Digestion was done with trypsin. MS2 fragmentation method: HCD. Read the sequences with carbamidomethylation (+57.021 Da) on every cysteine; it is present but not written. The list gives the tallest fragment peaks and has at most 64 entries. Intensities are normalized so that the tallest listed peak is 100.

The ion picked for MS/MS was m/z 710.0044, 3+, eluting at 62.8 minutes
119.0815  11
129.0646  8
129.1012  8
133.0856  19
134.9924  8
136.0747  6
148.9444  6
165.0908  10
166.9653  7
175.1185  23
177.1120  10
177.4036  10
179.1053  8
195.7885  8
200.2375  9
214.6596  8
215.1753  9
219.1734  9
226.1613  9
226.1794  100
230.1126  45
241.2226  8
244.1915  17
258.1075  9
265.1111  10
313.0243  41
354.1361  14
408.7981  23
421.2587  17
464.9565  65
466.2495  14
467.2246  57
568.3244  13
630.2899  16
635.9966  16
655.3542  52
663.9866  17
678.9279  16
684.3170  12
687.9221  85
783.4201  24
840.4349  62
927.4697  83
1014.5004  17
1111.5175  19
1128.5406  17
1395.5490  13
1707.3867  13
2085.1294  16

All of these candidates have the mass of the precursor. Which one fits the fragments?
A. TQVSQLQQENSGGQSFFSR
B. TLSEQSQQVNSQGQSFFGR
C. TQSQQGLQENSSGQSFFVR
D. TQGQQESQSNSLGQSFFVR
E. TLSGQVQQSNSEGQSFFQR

C, which is TQSQQGLQENSSGQSFFVR. Series b and y, matched ions: 2 for A, 1 for B, 11 for C, 7 for D and 1 for E.

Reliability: 0.99
Fragment annotation: {"175.1185": "y1", "230.1126": "b2", "421.2587": "y3", "568.3244": "y4", "630.2899": "b6", "655.3542": "y5", "684.3170": "y12-H2O^2", "783.4201": "y6", "840.4349": "y7", "927.4697": "y8", "1014.5004": "y9", "1111.5175": "y10-NH3", "1128.5406": "y10"}